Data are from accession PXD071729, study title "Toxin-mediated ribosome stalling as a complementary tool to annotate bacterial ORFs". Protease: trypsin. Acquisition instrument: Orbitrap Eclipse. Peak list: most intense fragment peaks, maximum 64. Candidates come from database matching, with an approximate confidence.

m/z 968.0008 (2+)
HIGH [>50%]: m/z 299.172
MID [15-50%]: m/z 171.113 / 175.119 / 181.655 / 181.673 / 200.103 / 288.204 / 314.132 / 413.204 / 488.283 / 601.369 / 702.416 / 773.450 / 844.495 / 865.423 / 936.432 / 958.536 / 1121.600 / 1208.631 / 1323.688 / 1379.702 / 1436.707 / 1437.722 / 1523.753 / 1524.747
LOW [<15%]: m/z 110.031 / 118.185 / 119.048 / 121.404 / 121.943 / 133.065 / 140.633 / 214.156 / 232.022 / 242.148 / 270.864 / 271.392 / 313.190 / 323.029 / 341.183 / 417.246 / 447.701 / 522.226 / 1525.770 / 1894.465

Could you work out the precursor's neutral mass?
In daltons, 1933.987, from (m/z − 1.00728) × 2.

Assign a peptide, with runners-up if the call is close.
1. VAQLSGGNSYNAATLAELR (confidence 0.99)

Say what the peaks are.
b2 (171.113), y1 (175.119), internal-AQ (200.103), internal-QL-CO (214.156), internal-QL (242.148), y2 (288.204), b3 (299.172), internal-AQL (313.190), y3 (417.246), y4 (488.283), y5 (601.369), y6 (702.416), y7 (773.450), y8 (844.495), y9 (958.536), y10 (1121.600), y11 (1208.631), y13 (1379.702), y14 (1436.707), y14 iso1 (1437.722), y15 (1523.753), y15 iso1 (1524.747)